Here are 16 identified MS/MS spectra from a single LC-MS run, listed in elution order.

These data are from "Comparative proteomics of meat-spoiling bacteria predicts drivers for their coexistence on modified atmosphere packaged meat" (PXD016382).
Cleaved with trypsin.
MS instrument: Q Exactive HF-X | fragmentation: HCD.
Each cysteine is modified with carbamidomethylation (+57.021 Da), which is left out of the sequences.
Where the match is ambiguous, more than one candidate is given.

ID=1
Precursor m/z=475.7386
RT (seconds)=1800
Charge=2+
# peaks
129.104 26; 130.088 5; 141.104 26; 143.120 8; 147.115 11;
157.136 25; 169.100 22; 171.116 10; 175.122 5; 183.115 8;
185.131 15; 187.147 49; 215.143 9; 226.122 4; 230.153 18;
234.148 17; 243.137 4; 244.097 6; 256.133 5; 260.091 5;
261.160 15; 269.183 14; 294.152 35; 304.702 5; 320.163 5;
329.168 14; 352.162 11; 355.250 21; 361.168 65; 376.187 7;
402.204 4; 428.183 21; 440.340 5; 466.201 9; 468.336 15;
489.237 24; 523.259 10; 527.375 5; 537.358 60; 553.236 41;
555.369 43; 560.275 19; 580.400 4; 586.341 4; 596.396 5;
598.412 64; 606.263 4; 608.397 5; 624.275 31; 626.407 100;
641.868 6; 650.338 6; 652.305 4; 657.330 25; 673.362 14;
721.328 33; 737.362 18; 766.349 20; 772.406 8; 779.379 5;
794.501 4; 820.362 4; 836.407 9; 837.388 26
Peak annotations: 147.115 -> y1 | 261.160 -> y2 | 376.187 -> y3 | 523.259 -> y4 | 652.305 -> y5 | 766.349 -> y6 | 837.388 -> y7 | 185.131 -> b2 | 129.104 -> y1-H2O | 130.088 -> y1-NH3 | 820.362 -> y7-NH3 | 157.136 -> a2
Putative peptide: IANEFDNK 90%
Backbone bonds with an ion: 7 of 7; Residues whose order the peaks leave open: none

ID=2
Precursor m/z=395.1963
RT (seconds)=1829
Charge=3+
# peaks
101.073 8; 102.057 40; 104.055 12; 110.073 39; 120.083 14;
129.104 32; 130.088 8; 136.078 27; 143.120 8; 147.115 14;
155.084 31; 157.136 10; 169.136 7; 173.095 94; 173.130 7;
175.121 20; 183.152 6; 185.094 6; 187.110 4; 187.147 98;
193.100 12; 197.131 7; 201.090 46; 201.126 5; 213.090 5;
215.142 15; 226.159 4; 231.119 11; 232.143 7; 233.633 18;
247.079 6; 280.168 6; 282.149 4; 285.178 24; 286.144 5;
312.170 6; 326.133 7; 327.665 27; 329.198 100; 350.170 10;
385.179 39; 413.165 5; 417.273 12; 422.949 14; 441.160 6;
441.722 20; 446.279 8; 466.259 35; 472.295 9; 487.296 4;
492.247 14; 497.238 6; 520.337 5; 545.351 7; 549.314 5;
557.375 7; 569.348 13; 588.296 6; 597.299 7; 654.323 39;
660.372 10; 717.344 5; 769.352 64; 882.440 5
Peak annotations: 175.121 -> y1 | 232.143 -> y2 | 329.198 -> y3 | 466.259 -> y4 | 233.633 -> y4²⁺ | 597.299 -> y5 | 654.323 -> y6 | 327.665 -> y6²⁺ | 769.352 -> y7 | 385.179 -> y7²⁺ | 882.440 -> y8 | 441.722 -> y8²⁺ | 492.247 -> y9²⁺ | 201.090 -> b2 | 312.170 -> y3-NH3 | 173.095 -> a2 | 155.084 -> int(PG) | 187.147 -> int(TL-CO) | 197.131 -> int(TL-H2O) | 215.142 -> int(TL) | 286.144 -> int(LDG) | 326.133 -> int(GMH) | 441.160 -> int(DGMH) | 102.057 -> E immonium | 104.055 -> M immonium | 110.073 -> H immonium
Putative peptide: AETLDGMHPGR 99%
Backbone bonds with an ion: 9 of 10; Residues whose order the peaks leave open: A1-E2

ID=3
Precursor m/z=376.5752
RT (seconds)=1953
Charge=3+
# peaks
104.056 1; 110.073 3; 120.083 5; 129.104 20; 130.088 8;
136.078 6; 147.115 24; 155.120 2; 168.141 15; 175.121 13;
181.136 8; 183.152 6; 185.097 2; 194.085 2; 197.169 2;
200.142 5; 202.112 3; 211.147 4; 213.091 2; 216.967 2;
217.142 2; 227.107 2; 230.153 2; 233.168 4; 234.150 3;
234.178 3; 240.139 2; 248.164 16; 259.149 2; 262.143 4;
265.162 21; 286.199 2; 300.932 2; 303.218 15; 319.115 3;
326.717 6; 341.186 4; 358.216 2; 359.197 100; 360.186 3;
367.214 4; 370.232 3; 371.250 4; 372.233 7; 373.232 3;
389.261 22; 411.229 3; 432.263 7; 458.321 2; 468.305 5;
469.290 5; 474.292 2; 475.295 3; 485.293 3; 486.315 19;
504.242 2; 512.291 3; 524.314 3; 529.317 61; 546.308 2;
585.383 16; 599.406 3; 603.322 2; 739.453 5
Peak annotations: 175.121 -> y1 | 303.218 -> y2 | 432.263 -> y3 | 529.317 -> y4 | 265.162 -> y4²⁺ | 739.453 -> y6 | 370.232 -> y6²⁺ | 389.261 -> b3 | 486.315 -> b4 | 599.406 -> b5 | 512.291 -> y4-NH3 | 259.149 -> b2-NH3 | 371.250 -> b3-H2O | 372.233 -> b3-NH3 | 468.305 -> b4-H2O | 469.290 -> b4-NH3 | 458.321 -> a4 | 358.216 -> int(FIP) | 120.083 -> F immonium
Putative peptide: KFIPIPEKR 99%
Backbone bonds with an ion: 6 of 8; Residues whose order the peaks leave open: K1-I3

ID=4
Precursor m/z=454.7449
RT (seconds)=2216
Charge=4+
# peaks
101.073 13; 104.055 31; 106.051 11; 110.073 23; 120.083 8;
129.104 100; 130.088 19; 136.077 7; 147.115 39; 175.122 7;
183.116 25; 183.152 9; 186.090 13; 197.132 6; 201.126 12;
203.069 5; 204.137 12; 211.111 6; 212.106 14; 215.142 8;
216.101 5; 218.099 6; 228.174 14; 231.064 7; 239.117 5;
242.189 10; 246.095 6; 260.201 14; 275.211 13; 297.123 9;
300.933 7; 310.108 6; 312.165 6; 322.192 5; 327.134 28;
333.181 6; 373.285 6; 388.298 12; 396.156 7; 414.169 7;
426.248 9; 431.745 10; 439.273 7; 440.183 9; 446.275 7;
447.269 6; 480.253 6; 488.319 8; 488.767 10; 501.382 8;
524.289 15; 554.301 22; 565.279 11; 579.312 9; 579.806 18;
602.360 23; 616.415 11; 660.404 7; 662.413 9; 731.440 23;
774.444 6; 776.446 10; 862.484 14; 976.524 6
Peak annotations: 147.115 -> y1 | 275.211 -> y2 | 388.298 -> y3 | 501.382 -> y4 | 616.415 -> y5 | 731.440 -> y6 | 862.484 -> y7 | 431.745 -> y7²⁺ | 976.524 -> y8 | 488.767 -> y8²⁺ | 524.289 -> y9²⁺ | 228.174 -> b2 | 439.273 -> b4 | 554.301 -> b5 | 129.104 -> y1-H2O | 130.088 -> y1-NH3 | 480.253 -> y8-NH3²⁺ | 579.312 -> y10-H2O²⁺ | 579.806 -> y10-NH3²⁺ | 312.165 -> b6-H2O²⁺ | 327.134 -> int(PND) | 414.169 -> int(PNDS) | 101.073 -> Q immonium | 104.055 -> M immonium
Putative peptide: KVPNDSQANMDDILKK 99%
Backbone bonds with an ion: 12 of 15; Residues whose order the peaks leave open: K1-V2, P3-N4, S6-Q7

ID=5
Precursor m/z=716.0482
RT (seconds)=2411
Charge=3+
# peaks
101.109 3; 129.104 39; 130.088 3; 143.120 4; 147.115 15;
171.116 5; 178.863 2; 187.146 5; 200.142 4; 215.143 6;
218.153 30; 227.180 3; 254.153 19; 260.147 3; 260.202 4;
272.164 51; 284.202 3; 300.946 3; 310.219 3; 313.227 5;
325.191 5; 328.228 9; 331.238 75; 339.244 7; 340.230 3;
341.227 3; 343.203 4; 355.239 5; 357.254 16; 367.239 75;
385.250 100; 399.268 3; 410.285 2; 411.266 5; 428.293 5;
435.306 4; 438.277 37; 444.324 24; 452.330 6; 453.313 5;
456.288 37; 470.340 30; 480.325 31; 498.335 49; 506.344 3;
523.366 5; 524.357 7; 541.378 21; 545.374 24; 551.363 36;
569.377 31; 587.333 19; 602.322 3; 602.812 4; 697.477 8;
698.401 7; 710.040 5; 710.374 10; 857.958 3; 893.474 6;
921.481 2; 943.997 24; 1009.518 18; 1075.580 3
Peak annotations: 147.115 -> y1 | 260.202 -> y2 | 921.481 -> y8 | 857.958 -> y15²⁺ | 893.474 -> y16²⁺ | 943.997 -> y17²⁺ | 1009.518 -> y18²⁺ | 260.147 -> b2 | 129.104 -> y1-H2O | 130.088 -> y1-NH3 | 101.109 -> a1 | 710.040 -> parent-H2O³⁺ | 710.374 -> parent-NH3³⁺
Putative peptide: KMTALRPPTNDEAFEGQIK 90%
Backbone bonds with an ion: 7 of 18; Residues whose order the peaks leave open: L5-D11, E12-Q17

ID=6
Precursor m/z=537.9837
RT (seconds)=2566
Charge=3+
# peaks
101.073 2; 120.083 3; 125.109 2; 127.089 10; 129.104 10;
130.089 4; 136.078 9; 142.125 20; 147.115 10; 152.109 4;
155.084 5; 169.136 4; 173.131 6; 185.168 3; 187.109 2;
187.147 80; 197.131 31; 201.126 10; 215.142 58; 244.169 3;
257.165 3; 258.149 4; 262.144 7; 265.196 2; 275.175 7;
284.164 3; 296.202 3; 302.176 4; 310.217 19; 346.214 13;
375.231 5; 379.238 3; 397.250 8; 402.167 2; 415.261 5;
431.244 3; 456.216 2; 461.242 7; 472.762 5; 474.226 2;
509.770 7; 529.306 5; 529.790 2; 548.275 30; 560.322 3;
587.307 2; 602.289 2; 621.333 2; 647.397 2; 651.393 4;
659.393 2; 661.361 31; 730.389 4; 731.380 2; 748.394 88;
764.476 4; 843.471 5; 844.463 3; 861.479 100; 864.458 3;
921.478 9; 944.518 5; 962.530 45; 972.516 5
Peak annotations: 147.115 -> y1 | 244.169 -> y2 | 621.333 -> y5 | 651.393 -> b6 | 764.476 -> b7 | 129.104 -> y1-H2O | 130.089 -> y1-NH3 | 731.380 -> y6-H2O | 944.518 -> y8-NH3 | 472.762 -> y8-NH3²⁺ | 101.073 -> Q immonium | 136.078 -> Y immonium
Putative peptide: KPTPVQIVQVDYPK 90%
Backbone bonds with an ion: 5 of 13; Residues whose order the peaks leave open: K1-Q6, V8-Q9, V10-Y12
Probably mixed in: ITLSLSDAQK (2+, m/z 538.31): 215.142 -> b2 | 275.175 -> y2 | 346.214 -> y3 | 415.261 -> b4 | 461.242 -> y4 | 548.275 -> y5 | 661.361 -> y6 | 748.394 -> y7 | 861.479 -> y8 | 962.530 -> y9

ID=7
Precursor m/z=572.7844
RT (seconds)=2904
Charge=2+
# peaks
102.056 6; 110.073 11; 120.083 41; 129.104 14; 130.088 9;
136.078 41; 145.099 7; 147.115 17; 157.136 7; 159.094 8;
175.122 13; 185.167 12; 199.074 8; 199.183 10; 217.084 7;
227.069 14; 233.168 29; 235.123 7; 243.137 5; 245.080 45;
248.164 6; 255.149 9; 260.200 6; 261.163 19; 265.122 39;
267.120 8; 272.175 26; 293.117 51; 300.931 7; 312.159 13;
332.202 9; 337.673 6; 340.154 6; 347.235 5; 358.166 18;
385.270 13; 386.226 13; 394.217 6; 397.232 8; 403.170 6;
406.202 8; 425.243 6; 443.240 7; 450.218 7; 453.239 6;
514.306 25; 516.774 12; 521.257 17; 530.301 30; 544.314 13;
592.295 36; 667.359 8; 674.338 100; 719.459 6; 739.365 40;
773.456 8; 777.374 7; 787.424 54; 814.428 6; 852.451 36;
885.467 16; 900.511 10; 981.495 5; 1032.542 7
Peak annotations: 175.122 -> y1 | 450.218 -> y4 | 521.257 -> y5 | 592.295 -> y6 | 739.365 -> y7 | 852.451 -> y8 | 981.495 -> y9 | 293.117 -> b2 | 406.202 -> b3 | 265.122 -> a2 | 332.202 -> int(LFA) | 102.056 -> E immonium | 120.083 -> F immonium | 136.078 -> Y immonium
Putative peptide: YELFAASGMR 99%
Backbone bonds with an ion: 7 of 9; Residues whose order the peaks leave open: S7-M9
Probably mixed in: EDIICELPR (2+, m/z 572.79): 245.080 -> b2 | 272.175 -> y2 | 358.166 -> b3 | 514.306 -> y4 | 674.338 -> y5 | 787.424 -> y6 | 900.511 -> y7

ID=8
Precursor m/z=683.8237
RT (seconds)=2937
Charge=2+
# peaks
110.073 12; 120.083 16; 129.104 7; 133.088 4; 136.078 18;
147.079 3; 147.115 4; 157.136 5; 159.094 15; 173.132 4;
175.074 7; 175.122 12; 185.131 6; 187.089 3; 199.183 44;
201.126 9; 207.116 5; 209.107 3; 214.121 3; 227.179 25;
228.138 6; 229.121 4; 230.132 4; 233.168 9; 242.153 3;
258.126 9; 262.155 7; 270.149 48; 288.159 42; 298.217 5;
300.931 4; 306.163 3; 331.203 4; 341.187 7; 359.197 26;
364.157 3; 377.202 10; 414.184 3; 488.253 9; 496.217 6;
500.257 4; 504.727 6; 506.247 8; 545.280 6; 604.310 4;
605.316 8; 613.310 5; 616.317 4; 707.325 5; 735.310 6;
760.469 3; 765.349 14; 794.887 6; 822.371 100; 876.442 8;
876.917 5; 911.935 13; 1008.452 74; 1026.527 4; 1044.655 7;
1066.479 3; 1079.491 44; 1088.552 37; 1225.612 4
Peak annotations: 175.122 -> y1 | 306.163 -> y2 | 377.202 -> y3 | 506.247 -> y4 | 605.316 -> y5 | 765.349 -> y6 | 822.371 -> y7 | 1008.452 -> y8 | 504.727 -> y8²⁺ | 1079.491 -> y9 | 175.074 -> b2 | 288.159 -> b3 | 359.197 -> b4 | 545.280 -> b5 | 496.217 -> y8-NH3²⁺ | 270.149 -> b3-H2O | 341.187 -> b4-H2O | 147.079 -> a2 | 331.203 -> a4 | 157.136 -> int(IA-CO) | 173.132 -> int(SI-CO) | 185.131 -> int(IA) | 201.126 -> int(SI) | 229.121 -> int(VE) | 230.132 -> int(AW-CO) | 258.126 -> int(AW) | 159.094 -> W immonium
Putative peptide: SSIAWGCVEAMR 99%
Backbone bonds with an ion: 10 of 11; Residues whose order the peaks leave open: none
Probably mixed in: LLAYYEAHPDFIQPESR (3+, m/z 683.68): 227.179 -> b2 | 262.155 -> y2 | 298.217 -> b3 | 488.253 -> y4 | 616.317 -> y5 | 1088.552 -> y9 | 1225.612 -> y10

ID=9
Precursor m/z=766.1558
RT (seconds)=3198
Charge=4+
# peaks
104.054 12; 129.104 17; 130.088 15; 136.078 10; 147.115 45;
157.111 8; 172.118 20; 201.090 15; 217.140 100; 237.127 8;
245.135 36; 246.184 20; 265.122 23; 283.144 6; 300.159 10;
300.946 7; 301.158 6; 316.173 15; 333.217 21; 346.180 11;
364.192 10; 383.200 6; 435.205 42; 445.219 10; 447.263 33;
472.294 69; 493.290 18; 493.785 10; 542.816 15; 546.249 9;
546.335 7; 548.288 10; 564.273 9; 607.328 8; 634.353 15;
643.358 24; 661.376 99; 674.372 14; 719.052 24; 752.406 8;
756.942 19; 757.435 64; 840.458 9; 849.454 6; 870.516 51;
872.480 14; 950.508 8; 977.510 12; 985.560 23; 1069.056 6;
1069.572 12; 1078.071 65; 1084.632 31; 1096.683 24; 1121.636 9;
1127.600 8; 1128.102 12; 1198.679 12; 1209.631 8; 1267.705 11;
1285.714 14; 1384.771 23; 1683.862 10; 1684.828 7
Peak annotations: 472.294 -> y4 | 849.454 -> y7 | 950.508 -> y8 | 1078.071 -> y19²⁺ | 719.052 -> y19³⁺ | 1127.600 -> y20²⁺ | 245.135 -> b2 | 316.173 -> b3 | 445.219 -> b4 | 157.111 -> y1-H2O | 1069.056 -> y19-H2O²⁺ | 217.140 -> a2 | 300.159 -> int(AEV) | 346.180 -> int(VTY-H2O) | 364.192 -> int(VTY) | 104.054 -> M immonium | 136.078 -> Y immonium | 1128.102 -> y20²⁺ iso1
Putative peptide: MIAEVTYVPTGEDKVILDHTYVDPSLR 90%
Backbone bonds with an ion: 8 of 26; Residues whose order the peaks leave open: M1-I2, V5-Y7, P9-H19, Y21-D23, P24-R27
Probably mixed in: RYDLIPNLVNSVK (2+, m/z 765.95): 147.115 -> y1 | 246.184 -> y2 | 333.217 -> y3 | 435.205 -> b3 | 447.263 -> y4 | 546.335 -> y5 | 548.288 -> b4 | 661.376 -> b5 | 870.516 -> y8 | 872.480 -> b7 | 985.560 -> b8 | 1084.632 -> b9 | 1096.683 -> y10 | 1198.679 -> b10 | 1285.714 -> b11 | 1384.771 -> b12

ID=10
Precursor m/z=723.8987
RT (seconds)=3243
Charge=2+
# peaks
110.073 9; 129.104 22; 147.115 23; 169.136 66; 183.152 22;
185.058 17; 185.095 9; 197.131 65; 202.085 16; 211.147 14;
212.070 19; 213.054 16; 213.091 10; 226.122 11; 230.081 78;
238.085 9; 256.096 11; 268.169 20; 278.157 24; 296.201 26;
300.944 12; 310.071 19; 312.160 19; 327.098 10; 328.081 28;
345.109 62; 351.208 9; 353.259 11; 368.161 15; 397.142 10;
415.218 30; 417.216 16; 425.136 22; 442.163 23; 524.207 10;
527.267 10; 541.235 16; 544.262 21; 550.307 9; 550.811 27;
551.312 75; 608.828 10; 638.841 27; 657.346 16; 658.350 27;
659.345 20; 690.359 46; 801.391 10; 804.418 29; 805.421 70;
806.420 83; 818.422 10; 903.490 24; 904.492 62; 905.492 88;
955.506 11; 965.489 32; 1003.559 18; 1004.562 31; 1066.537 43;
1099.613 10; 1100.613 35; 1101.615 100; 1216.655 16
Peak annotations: 147.115 -> y1 | 278.157 -> y2 | 690.359 -> y6 | 818.422 -> y7 | 965.489 -> y8 | 1066.537 -> y9 | 638.841 -> y11²⁺ | 268.169 -> b3 | 129.104 -> y1-H2O | 801.391 -> y7-NH3 | 658.350 -> y12-H2O²⁺
Putative peptide: IGPLTFQPSEVMK 90%
Backbone bonds with an ion: 8 of 12; Residues whose order the peaks leave open: I1-G2, P8-V11
Probably mixed in: DNDPVVFLEHMK (2+, m/z 722.36): 230.081 -> b2 | 345.109 -> b3 | 415.218 -> y3 | 442.163 -> b4 | 541.235 -> b5 | 544.262 -> y4 | 657.346 -> y5 | 804.418 -> y6 | 903.490 -> y7 | 1099.613 -> y9

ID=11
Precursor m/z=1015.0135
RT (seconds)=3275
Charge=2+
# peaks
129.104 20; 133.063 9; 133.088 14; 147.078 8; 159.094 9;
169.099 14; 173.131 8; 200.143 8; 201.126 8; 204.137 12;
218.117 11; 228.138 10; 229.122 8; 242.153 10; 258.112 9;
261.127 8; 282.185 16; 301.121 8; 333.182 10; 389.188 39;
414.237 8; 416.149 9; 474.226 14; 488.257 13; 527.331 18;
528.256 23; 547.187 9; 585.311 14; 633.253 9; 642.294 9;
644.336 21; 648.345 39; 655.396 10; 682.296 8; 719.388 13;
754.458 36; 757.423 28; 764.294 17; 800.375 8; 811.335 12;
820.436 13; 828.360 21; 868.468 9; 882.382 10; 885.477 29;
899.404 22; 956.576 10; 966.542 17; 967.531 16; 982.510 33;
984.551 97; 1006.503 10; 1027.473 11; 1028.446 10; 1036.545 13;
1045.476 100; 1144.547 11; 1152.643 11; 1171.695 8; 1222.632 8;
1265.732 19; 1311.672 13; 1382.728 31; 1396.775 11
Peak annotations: 147.078 -> y2 | 218.117 -> y3 | 633.253 -> y7 | 764.294 -> y8 | 1045.476 -> y11 | 1144.547 -> y12 | 474.226 -> b4 | 644.336 -> b6 | 757.423 -> b7 | 885.477 -> b8 | 984.551 -> b9 | 1152.643 -> b11 | 1265.732 -> b12 | 1396.775 -> b13 | 1027.473 -> y11-H2O | 1028.446 -> y11-NH3 | 966.542 -> b9-H2O | 967.531 -> b9-NH3 | 1006.503 -> parent-NH3²⁺ | 258.112 -> int(GEA) | 282.185 -> int(PAI) | 301.121 -> int(NGE) | 416.149 -> int(DNGE) | 528.256 -> int(PAIMD)
Putative peptide: TEKDGLIQVPAIMDNGEAGA 99%
Backbone bonds with an ion: 10 of 19; Residues whose order the peaks leave open: T1-D4, G5-L6, P10-A11, D14-E17, G19-A20

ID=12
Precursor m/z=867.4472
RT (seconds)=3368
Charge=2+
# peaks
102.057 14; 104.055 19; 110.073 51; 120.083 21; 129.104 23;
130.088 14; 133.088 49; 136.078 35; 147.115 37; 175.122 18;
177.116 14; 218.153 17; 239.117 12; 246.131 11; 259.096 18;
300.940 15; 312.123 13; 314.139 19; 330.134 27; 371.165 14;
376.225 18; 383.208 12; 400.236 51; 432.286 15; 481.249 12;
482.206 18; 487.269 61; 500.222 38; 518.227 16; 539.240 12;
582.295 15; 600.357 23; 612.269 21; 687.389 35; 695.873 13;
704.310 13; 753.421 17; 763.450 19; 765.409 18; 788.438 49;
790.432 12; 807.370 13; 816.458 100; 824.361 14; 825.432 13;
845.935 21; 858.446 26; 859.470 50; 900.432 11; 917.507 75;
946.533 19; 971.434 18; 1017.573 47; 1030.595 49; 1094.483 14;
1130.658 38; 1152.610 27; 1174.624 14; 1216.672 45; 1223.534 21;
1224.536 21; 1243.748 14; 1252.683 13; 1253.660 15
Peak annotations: 147.115 -> y1 | 432.286 -> y4 | 816.458 -> y8 | 917.507 -> y9 | 1030.595 -> y10 | 1216.672 -> y11 | 765.409 -> y14²⁺ | 518.227 -> b5 | 704.310 -> b6 | 129.104 -> y1-H2O | 130.088 -> y1-NH3 | 500.222 -> b5-H2O | 900.432 -> b8-H2O | 858.446 -> parent-H2O²⁺ | 314.139 -> int(PSE) | 102.057 -> E immonium | 120.083 -> F immonium
Putative peptide: FGPSEWLTPATDATLK 90%
Backbone bonds with an ion: 7 of 15; Residues whose order the peaks leave open: F1-G2, P3-E5, P9-D12, A13-L15

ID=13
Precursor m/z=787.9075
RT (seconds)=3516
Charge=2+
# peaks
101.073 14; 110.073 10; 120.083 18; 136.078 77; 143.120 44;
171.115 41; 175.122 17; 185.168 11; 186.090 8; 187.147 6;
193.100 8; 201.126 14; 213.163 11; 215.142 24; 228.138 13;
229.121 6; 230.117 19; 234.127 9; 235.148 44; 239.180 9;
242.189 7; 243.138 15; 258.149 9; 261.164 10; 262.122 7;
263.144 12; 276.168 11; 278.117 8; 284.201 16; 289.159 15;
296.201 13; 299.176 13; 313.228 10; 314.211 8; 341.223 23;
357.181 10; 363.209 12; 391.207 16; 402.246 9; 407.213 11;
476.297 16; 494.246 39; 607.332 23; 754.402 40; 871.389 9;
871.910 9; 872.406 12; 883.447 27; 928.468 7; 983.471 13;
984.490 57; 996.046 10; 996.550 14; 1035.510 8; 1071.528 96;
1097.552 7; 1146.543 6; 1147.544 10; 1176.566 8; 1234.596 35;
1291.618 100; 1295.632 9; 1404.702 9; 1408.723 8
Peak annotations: 175.122 -> y1 | 276.168 -> y2 | 407.213 -> y3 | 494.246 -> y4 | 607.332 -> y5 | 754.402 -> y6 | 883.447 -> y7 | 984.490 -> y8 | 1071.528 -> y9 | 1234.596 -> y10 | 1291.618 -> y11 | 1404.702 -> y12 | 171.115 -> b2 | 284.201 -> b3 | 341.223 -> b4 | 143.120 -> a2 | 313.228 -> a4 | 201.126 -> int(LS) | 261.164 -> int(FL) | 120.083 -> F immonium | 136.078 -> Y immonium
Putative peptide: GLIGYSTEFLSMTR 99%
Backbone bonds with an ion: 12 of 13; Residues whose order the peaks leave open: G1-L2

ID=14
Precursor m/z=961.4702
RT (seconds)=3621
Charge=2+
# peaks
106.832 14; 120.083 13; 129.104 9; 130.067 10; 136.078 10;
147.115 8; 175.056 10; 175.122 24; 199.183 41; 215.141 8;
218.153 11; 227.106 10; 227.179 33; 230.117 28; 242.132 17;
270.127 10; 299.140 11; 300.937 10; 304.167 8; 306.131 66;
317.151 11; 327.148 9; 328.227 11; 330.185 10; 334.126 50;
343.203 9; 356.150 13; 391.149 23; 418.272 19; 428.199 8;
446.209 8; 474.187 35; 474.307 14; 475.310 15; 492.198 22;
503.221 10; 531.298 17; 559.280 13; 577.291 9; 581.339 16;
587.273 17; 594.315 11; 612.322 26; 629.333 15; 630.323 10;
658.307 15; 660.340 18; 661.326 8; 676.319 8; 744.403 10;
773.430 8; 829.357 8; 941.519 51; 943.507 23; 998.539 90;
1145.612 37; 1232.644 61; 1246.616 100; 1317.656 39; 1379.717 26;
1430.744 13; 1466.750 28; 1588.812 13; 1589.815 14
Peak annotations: 147.115 -> y1 | 218.153 -> y2 | 418.272 -> y4 | 581.339 -> y5 | 744.403 -> y6 | 1246.616 -> y10 | 1317.656 -> y11 | 1430.744 -> y12 | 1588.812 -> y14 | 334.126 -> b2 | 391.149 -> b3 | 492.198 -> b4 | 676.319 -> b6 | 129.104 -> y1-H2O | 270.127 -> b2-CH4SO | 327.148 -> b3-CH4SO | 428.199 -> b4-CH4SO | 474.187 -> b4-H2O | 587.273 -> b5-H2O | 612.322 -> b6-CH4SO | 658.307 -> b6-H2O | 306.131 -> a2 | 343.203 -> int(GTLA) | 356.150 -> int(PEE) | 503.221 -> int(PEEF) | 829.357 -> int(PEEFYY) | 120.083 -> F immonium | 136.078 -> Y immonium | 1589.815 -> y14 iso1
Putative peptide: M[Oxidation]WGTLAPEEFYYSIAK 98%
Backbone bonds with an ion: 10 of 15; Residues whose order the peaks leave open: M1-W2, P7-F10, S13-I14
Probably mixed in: LLTQSFSFGPALENLER (2+, m/z 961.52): 175.122 -> y1 | 227.179 -> b2 | 304.167 -> y2 | 328.227 -> b3 | 531.298 -> y4 | 660.340 -> y5 | 773.430 -> y6 | 941.519 -> y8 | 998.539 -> y9 | 1145.612 -> y10 | 1232.644 -> y11 | 1379.717 -> y12 | 1466.750 -> y13

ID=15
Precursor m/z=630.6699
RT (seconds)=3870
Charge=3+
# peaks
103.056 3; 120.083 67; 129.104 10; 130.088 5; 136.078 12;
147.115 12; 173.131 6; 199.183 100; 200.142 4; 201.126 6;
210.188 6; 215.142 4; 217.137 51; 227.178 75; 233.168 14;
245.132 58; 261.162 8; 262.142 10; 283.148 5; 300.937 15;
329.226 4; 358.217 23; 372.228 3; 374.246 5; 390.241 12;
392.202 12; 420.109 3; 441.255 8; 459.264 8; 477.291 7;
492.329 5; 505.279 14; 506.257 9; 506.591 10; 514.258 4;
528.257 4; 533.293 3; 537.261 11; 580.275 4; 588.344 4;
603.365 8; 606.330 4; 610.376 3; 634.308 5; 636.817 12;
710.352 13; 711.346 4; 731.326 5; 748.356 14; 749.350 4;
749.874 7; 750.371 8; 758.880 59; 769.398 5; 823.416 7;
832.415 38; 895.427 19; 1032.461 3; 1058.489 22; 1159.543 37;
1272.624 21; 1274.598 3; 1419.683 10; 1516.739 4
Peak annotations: 147.115 -> y1 | 262.142 -> y2 | 390.241 -> y3 | 634.308 -> y5 | 748.356 -> y6 | 895.427 -> y7 | 1058.489 -> y8 | 1159.543 -> y9 | 580.275 -> y9²⁺ | 1272.624 -> y10 | 636.817 -> y10²⁺ | 1419.683 -> y11 | 710.352 -> y11²⁺ | 1516.739 -> y12 | 758.880 -> y12²⁺ | 506.257 -> y12³⁺ | 832.415 -> y13²⁺ | 227.178 -> b2 | 374.246 -> b3 | 129.104 -> y1-H2O | 130.088 -> y1-NH3 | 372.228 -> y3-H2O | 731.326 -> y6-NH3 | 749.874 -> y12-H2O²⁺ | 750.371 -> y12-NH3²⁺ | 823.416 -> y13-H2O²⁺ | 199.183 -> a2 | 215.142 -> int(LT) | 217.137 -> int(FP-CO) | 233.168 -> int(LF-CO) | 245.132 -> int(FP) | 261.162 -> int(LF) | 358.217 -> int(LFP) | 392.202 -> int(FPF) | 459.264 -> int(PFLT) | 769.398 -> int(PFLTYF) | 120.083 -> F immonium | 136.078 -> Y immonium | 506.591 -> y12³⁺ iso1
Putative peptide: ILFPFLTYFNEDKDK 99%
Backbone bonds with an ion: 12 of 14; Residues whose order the peaks leave open: E11-D12

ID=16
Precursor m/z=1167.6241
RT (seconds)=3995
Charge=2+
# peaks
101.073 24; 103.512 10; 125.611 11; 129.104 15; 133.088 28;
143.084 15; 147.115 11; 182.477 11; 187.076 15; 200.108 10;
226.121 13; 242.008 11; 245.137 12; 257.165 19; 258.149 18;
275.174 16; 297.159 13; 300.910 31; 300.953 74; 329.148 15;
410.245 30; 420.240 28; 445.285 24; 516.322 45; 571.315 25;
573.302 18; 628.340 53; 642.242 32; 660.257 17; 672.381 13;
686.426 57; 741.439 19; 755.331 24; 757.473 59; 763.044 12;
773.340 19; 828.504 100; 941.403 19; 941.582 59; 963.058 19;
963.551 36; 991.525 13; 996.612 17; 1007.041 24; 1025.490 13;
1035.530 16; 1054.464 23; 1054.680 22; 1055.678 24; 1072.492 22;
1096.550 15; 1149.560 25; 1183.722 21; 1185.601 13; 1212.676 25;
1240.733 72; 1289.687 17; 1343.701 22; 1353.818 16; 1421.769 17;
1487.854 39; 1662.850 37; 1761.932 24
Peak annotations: 147.115 -> y1 | 571.315 -> y5 | 628.340 -> y6 | 1212.676 -> y11 | 1343.701 -> y12 | 1662.850 -> y15 | 1761.932 -> y16 | 297.159 -> b3 | 410.245 -> b4 | 573.302 -> b5 | 672.381 -> b6 | 991.525 -> b9 | 129.104 -> y1-H2O | 101.073 -> Q immonium
Putative peptide: APQLYVGYVMPFNLIGPPETK 90%
Backbone bonds with an ion: 9 of 20; Residues whose order the peaks leave open: A1-Q3, G7-V9, P11-I15, P17-T20